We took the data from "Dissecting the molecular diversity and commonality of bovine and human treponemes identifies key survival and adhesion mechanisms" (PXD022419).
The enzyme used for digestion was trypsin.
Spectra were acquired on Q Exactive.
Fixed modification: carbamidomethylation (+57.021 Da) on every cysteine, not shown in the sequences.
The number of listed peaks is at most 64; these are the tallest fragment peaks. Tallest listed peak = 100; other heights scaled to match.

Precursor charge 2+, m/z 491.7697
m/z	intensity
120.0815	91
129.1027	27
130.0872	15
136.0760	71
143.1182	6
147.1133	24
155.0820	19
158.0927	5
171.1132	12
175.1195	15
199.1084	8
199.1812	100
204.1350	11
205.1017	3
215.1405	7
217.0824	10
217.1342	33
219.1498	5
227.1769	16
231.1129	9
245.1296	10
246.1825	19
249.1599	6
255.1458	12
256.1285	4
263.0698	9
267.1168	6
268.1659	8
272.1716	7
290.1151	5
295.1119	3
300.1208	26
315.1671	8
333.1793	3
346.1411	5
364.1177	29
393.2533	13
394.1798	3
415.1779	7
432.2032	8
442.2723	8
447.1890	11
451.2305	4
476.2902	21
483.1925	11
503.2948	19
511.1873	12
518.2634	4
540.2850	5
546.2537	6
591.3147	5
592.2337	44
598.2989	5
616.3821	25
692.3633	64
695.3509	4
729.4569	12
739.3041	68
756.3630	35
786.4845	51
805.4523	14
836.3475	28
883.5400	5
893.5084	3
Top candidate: IITDM[Oxidation]FVK
Confidence in the match: very strong
Chemical formula: C45H75N9O13S; Explained intensity: 43%; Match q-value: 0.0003; Protein match: S-adenosyl-l-methionine hydroxide adenosyltransferase C-terminal domain-containing protein (HMPREF9195_00383, A0AA87TH62); Location: 322-329
Fragment annotation: y1 at 147.1133, y2 at 246.1825, y3 at 393.2533, y4 at 540.2850, y6 at 756.3630, b2 at 227.1769, y1-H2O at 129.1027, y1-NH3 at 130.0872, y4-CH4SO at 476.2902, y5-CH4SO at 591.3147, y6-CH4SO at 692.3633, y7-CH4SO at 805.4523, a2 at 199.1812, TDM[Oxidation] internal at 364.1177, M[Oxidation]FV internal at 394.1798, TDM[Oxidation]F internal at 511.1873, imm F at 120.0815